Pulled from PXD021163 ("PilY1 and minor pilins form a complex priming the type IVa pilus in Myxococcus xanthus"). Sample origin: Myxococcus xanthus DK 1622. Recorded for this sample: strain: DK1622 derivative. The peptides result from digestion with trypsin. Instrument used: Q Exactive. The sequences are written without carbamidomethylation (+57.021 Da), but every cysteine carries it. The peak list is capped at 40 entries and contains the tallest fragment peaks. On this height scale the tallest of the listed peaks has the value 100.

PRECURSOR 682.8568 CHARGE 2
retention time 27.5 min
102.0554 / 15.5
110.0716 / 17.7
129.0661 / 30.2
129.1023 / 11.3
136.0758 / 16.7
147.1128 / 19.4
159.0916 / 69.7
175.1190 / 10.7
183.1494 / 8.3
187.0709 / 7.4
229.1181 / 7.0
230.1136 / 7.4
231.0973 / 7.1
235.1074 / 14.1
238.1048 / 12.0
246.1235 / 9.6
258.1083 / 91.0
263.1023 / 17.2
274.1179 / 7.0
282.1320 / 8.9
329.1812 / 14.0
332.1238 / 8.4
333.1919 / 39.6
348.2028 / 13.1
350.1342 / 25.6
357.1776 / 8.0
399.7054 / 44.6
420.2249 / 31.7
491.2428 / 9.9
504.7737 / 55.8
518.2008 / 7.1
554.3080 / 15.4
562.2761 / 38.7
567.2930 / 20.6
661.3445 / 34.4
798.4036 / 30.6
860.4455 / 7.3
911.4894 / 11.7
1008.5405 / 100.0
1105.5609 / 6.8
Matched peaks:
- y_1+ +R, 175.12
- y_5+, 491.24
- y_6+ +A, 562.28
- y_7+ +V, 661.34
- y_8+ +H, 798.40
- y_8++, 399.71
- y_9+ +L, 911.49
- y_10+ +P, 1008.54
- y_10++, 504.77
- y_11++ +V, 554.31
- b_2+ +AG, 129.07
- b_3+ +E, 258.11
- b_4+ +V, 357.18
- b_12++, 567.29
- a_3+, 230.11
- a_4+, 329.18
- int. GE, 187.07
- int. EV, 229.12
- int. PLH, 348.20
- E immonium, 102.06
- H immonium, 110.07
Proposed peptides:
* AGEVPLHVAAMGGR: 0.99
Molecular formula: C58H97N19O17S | Share of listed intensity explained: 64% | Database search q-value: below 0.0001 | Protein match: Lipoprotein (MXAN_2423, Q1D9N0) | Location: 310-323 | Protein's organism: Myxococcus xanthus